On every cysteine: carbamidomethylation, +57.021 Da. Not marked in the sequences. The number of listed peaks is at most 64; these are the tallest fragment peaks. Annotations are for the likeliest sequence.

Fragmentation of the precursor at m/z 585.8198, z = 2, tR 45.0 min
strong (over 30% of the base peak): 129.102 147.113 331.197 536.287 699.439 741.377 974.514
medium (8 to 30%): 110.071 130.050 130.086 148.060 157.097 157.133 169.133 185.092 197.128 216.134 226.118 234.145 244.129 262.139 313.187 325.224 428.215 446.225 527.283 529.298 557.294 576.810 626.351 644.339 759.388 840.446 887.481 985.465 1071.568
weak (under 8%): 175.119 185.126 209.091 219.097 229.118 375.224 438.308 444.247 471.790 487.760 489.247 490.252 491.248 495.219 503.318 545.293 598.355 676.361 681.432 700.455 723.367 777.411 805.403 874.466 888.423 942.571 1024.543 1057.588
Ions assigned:
147.11 y1
234.15 y2
331.20 y3
446.23 y4
545.29 y5
759.39 y7
887.48 y8
444.25 y8^2+
974.51 y9
487.76 y9^2+
1071.57 y10
536.29 y10^2+
197.13 b2
527.28 b5
626.35 b6
840.45 b8
129.10 y1-H2O
130.09 y1-NH3
216.13 y2-H2O
313.19 y3-H2O
428.22 y4-H2O
741.38 y7-H2O
169.13 a2
598.36 a6
157.10 internal PS-CO
185.09 internal PS
244.13 internal KD
Leading candidate: VPSKDVVDPSK (very strong)
Modifications: none; Molecular formula: C51H87N13O18; Calculated monoisotopic mass: 1169.6292 Da; Backbone bonds with an ion: 10 of 10; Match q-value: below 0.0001; Species: Mus musculus; Precursor neutral mass: 1169.625 Da; Residues whose order the peaks leave open: none

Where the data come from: The biological material was derived from Mus musculus. Digestion of the proteins employed trypsin. Fragmentation was carried out by HCD, with Orbitrap Exploris 480 as the instrument.